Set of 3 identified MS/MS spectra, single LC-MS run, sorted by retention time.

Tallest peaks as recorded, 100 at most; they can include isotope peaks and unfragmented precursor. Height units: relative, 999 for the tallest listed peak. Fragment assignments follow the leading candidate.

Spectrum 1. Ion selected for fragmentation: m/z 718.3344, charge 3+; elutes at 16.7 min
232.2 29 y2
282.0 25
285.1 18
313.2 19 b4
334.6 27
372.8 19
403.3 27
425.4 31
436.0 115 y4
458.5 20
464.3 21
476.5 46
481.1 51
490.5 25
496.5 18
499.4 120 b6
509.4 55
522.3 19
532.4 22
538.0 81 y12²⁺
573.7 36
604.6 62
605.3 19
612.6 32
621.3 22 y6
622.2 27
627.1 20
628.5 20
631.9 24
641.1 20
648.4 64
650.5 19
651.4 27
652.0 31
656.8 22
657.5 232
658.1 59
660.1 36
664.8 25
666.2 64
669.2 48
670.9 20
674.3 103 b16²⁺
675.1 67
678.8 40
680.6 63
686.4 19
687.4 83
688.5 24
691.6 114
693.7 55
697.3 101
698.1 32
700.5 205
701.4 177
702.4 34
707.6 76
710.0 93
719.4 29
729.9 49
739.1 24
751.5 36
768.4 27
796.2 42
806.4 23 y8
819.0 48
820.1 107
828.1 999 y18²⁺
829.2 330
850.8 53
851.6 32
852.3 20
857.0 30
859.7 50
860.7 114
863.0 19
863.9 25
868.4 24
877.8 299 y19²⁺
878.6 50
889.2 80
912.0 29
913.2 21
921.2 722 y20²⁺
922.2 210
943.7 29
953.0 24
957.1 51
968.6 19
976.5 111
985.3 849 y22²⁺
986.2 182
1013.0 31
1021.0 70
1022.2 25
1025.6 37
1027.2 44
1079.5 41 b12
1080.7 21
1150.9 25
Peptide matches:
1. IAGASVPAHAGM[Oxidation]GPGGQGGQGM[Oxidation]GR, probability 95%
Monoisotopic mass: 2151.9902 Da
Precursor error: -4.1 ppm
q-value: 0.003

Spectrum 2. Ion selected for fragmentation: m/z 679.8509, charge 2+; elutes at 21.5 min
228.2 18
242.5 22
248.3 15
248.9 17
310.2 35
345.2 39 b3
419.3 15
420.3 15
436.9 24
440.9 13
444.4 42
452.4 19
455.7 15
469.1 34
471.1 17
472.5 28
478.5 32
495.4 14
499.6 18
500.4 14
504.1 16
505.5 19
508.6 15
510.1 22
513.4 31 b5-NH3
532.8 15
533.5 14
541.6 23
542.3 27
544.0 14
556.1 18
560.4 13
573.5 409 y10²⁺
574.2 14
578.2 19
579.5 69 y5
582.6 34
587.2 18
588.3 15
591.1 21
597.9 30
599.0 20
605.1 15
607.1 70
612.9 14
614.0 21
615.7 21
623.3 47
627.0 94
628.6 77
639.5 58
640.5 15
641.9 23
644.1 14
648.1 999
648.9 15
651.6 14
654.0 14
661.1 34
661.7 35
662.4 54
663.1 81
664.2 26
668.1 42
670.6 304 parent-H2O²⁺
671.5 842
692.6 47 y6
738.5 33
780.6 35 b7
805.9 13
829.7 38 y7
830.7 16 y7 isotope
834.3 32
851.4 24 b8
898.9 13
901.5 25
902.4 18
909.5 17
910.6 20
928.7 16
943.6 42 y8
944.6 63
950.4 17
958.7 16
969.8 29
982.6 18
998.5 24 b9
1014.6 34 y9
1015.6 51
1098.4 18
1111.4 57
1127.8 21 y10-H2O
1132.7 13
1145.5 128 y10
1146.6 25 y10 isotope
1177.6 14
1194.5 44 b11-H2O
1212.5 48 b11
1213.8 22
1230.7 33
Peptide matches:
1. NVMANHLAM[Oxidation]ITK, probability 99%
Monoisotopic mass: 1357.6846 Da
Precursor error: +1.9 ppm
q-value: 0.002

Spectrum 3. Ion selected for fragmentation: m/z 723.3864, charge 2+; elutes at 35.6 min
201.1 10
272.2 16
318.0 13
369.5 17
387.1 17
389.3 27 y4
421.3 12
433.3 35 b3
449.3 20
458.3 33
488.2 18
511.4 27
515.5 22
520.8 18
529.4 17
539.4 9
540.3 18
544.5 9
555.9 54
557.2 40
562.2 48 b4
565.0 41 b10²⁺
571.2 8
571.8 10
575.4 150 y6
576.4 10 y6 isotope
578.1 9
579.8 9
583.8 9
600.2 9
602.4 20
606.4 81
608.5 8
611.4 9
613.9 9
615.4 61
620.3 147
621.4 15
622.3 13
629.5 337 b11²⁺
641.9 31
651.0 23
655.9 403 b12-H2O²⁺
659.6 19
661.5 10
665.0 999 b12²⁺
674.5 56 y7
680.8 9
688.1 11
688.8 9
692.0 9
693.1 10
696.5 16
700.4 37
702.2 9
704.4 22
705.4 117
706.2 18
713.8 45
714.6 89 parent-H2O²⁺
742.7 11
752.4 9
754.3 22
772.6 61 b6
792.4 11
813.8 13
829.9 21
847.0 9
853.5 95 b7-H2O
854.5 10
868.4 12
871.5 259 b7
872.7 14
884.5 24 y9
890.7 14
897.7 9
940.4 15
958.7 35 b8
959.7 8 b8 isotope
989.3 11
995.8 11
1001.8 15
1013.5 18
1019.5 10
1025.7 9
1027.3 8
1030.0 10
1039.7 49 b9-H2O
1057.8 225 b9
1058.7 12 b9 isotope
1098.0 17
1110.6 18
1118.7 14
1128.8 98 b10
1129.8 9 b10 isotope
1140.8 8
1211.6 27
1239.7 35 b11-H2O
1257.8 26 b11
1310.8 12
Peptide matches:
1. EFREPIVSVAEAV, probability 99%
Monoisotopic mass: 1444.7562 Da
Precursor error: +1.4 ppm
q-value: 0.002

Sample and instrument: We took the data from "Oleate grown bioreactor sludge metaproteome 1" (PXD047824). Proteins separated by SDS-PAGE (NuPAGE Bis-Tris), 12 gel fractions per sample, in-gel trypsin digestion; nanoLC (Ultimate 3000) coupled to LTQ-Orbitrap MS/MS. Protease for the digest: trypsin. For these spectra the fragmentation method was CID. Fragment tolerance: 0.5 m/z.